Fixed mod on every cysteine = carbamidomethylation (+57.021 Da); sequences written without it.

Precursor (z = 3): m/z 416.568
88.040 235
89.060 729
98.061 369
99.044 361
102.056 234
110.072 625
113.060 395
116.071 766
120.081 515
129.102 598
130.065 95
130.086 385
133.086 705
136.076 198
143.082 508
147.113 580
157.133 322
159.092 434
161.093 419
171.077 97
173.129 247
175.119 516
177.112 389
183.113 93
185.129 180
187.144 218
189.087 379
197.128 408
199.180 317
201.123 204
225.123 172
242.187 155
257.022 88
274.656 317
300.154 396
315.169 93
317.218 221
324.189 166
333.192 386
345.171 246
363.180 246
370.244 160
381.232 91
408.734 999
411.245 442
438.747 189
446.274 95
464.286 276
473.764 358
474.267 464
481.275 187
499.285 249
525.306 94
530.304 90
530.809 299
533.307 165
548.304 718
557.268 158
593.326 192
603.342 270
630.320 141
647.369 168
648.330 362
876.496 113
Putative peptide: STLADLVHHVR, 0.99
PTMs: none
Chemical formula: C54H90N18O16
Intensity explained: 24%
Neutral mass: 1246.682 Da
Order taken from the database: S1-T2, A4-L6, H9-V10
Ions assigned:
88.040 → immonium D
110.072 → immonium H
161.093 → a2
171.077 → b2-H2O
175.119 → y1
189.087 → b2
274.656 → y4^2+
300.154 → internal LAD
324.189 → y5^2+
411.245 → y3
473.764 → y8^2+
530.304 → y9^2+
548.304 → y4
647.369 → y5

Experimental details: Material from Homo sapiens was analysed. The sample: strain: COLO320. The data were collected using HCD fragmentation.